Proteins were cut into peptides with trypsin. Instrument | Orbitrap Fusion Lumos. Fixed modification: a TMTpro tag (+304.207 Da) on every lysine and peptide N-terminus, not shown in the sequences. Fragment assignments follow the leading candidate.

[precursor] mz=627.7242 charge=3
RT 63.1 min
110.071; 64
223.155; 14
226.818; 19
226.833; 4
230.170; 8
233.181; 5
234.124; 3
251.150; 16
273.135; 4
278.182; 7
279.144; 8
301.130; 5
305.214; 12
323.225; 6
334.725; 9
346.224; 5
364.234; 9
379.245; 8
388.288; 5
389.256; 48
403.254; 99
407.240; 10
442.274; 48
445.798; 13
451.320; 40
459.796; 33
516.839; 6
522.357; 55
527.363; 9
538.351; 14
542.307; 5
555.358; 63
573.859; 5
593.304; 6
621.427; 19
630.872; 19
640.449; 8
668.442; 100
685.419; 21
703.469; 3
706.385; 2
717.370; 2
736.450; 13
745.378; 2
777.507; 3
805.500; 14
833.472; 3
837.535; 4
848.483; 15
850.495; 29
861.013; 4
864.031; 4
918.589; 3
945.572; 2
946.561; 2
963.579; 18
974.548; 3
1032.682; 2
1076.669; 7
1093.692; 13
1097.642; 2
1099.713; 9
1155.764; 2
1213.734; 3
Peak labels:
451.320,y(1)
522.357,y(2)
621.427,y(3)
736.450,y(4)
850.495,y(5)
963.579,y(6)
1076.669,y(7)
442.274,b(1)
555.358,b(2)
278.182,b(2)(2+)
668.442,b(3)
334.725,b(3)(2+)
805.500,b(4)
403.254,b(4)(2+)
918.589,b(5)
459.796,b(5)(2+)
630.872,b(8)(2+)
833.472,y(5)-NH3
945.572,y(6)-H2O
946.561,y(6)-NH3
527.363,a(2)
640.449,a(3)
777.507,a(4)
223.155,internal IH-CO
251.150,internal IH
364.234,internal IIH
110.071,imm(H)
305.214,cleaved tag
ID: HIIHLINDVAK, 99%
PTMs: only the fixed ones | Chemical formula: C74[13C]14H147N19[15N]4O21 | Monoisotopic mass: 1880.1493 Da | Error: +0.8 ppm | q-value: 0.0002 | Precursor neutral mass: 1880.151 Da